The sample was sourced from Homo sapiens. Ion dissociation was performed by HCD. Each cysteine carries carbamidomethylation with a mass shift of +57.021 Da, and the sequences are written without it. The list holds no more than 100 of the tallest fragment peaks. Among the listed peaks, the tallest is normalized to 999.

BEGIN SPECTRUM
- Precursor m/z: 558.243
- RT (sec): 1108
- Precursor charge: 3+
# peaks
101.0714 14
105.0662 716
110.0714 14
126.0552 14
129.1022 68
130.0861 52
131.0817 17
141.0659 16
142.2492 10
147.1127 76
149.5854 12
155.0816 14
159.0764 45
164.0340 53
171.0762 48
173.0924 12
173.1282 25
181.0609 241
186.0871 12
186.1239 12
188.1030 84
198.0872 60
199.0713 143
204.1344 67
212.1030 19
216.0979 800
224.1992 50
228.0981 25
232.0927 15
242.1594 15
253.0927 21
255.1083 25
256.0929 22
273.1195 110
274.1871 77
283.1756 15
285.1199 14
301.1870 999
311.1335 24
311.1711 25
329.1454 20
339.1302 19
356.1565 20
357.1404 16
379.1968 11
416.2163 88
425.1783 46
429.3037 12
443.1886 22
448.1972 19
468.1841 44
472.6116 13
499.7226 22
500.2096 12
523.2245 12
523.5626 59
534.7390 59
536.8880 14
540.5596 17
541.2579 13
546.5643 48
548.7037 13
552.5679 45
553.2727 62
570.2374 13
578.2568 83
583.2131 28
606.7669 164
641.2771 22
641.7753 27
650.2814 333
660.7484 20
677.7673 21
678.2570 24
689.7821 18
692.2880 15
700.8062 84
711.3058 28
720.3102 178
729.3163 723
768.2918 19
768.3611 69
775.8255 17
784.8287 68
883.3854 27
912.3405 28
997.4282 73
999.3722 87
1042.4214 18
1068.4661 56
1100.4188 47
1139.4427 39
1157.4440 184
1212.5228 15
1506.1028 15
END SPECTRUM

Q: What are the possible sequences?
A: SQGTSGSANDSQHDPGK [confident, 99%]

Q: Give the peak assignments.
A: imm Q (101.0714), imm H (110.0714), y1-H2O (129.1022), y1-NH3 (130.0861), int. GT-CO (131.0817), int. GT-H2O (141.0659), y1 (147.1127), int. PG (155.0816), int. GT (159.0764), int. QG (186.0871), y2-H2O (186.1239), a2 (188.1030), b2-H2O (198.0872), b2-NH3 (199.0713), y2 (204.1344), b2 (216.0979), int. SGS (232.0927), int. HD (253.0927), b3-H2O (255.1083), b3-NH3 (256.0929), b3 (273.1195), y3-H2O (283.1756), y3 (301.1870), b4-H2O (356.1565), b4-NH3 (357.1404), y4 (416.2163), b5-H2O (443.1886), int. DSQH (468.1841), b6-H2O (500.2096), y10²⁺ (534.7390), p-NH3³⁺ (552.5679), y5 (553.2727), y11²⁺ (578.2568), y12²⁺ (606.7669), y13-H2O²⁺ (641.2771), y13-H2O²⁺ M+1 (641.7753), y13²⁺ (650.2814), b14-H2O²⁺ (677.7673), b14-NH3²⁺ (678.2570), y14-NH3²⁺ (692.2880), y14²⁺ (700.8062), y15-H2O²⁺ (720.3102), y15²⁺ (729.3163), y7 (768.3611), y16-NH3²⁺ (784.8287), y8 (883.3854), y9 (997.4282), y10 (1068.4661), y12 (1212.5228)

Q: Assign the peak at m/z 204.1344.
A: Peak m/z 204.1344 -> y2: the last 2 residues (GK), charge 1+.

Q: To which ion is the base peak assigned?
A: The annotation at m/z 301.1870 is y3, which stands for the last 3 residues (PGK), charge 1+.

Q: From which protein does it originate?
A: RNA-binding protein Musashi homolog 2 (MSI2, Q96DH6), residues 6 to 22.

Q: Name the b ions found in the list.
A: b2 and b3.